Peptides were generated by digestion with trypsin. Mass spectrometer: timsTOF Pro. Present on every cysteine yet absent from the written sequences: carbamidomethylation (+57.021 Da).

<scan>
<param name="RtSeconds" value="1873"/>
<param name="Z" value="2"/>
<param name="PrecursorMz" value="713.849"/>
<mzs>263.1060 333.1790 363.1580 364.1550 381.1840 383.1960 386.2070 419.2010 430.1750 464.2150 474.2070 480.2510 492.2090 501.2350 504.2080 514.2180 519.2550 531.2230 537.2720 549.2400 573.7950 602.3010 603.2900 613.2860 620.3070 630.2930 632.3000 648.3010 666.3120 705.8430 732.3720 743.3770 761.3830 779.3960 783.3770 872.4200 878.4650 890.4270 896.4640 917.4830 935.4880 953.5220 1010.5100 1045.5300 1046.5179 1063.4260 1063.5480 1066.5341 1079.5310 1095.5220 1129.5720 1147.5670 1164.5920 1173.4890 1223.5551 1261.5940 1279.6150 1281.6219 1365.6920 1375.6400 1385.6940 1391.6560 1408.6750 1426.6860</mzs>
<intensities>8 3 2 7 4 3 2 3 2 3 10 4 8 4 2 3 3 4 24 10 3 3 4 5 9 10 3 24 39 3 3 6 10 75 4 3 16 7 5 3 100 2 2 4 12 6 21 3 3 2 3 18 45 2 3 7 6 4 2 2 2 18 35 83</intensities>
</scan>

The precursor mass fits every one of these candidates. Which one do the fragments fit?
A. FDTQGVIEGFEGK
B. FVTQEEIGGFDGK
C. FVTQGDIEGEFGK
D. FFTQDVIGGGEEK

Chosen: A (FDTQGVIEGFEGK).

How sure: near certain, 99%
Peak assignments:
333.1790  y3
480.2510  y4
537.2720  y5
666.3120  y6
779.3960  y7
878.4650  y8
935.4880  y9
1063.5480  y10
1164.5920  y11
1279.6150  y12
263.1060  b2
364.1550  b3
492.2090  b4
549.2400  b5
648.3010  b6
761.3830  b7
890.4270  b8
1223.5551  b11
519.2550  y5-H2O
917.4830  y9-H2O
1045.5300  y10-H2O
1046.5179  y10-NH3
1147.5670  y11-NH3
573.7950  y11-H2O++
1261.5940  y12-H2O
474.2070  b4-H2O
531.2230  b5-H2O
630.2930  b6-H2O
743.3770  b7-H2O
872.4200  b8-H2O
464.2150  a4
620.3070  a6
1426.6860  precursor
386.2070  int. TQGV